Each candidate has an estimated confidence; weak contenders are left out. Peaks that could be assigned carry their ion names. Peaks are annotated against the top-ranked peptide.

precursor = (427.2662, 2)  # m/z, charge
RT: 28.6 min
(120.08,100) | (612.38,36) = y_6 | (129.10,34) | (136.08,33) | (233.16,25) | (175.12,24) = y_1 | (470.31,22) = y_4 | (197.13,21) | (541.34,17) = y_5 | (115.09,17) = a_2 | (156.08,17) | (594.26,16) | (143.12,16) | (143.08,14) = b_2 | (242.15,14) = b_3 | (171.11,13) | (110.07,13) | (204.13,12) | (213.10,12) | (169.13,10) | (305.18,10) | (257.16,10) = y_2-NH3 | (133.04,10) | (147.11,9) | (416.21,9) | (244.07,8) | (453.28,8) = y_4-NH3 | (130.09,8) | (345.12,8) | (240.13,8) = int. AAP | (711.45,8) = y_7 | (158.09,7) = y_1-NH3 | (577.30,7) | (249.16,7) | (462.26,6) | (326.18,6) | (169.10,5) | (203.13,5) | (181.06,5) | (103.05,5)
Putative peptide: AAVAAPVVR
Reliability: near certain
Chemical formula: C38H68N12O10
Matched intensity: 30%
Backbone bonds with an ion: 5 of 8
Taxon: Drosophila melanogaster
Neutral mass: 852.518 Da
Residues the ladder does not order: P6-V8

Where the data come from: The sample is from Drosophila melanogaster. The digesting enzyme was trypsin. Measured on Q Exactive (HCD).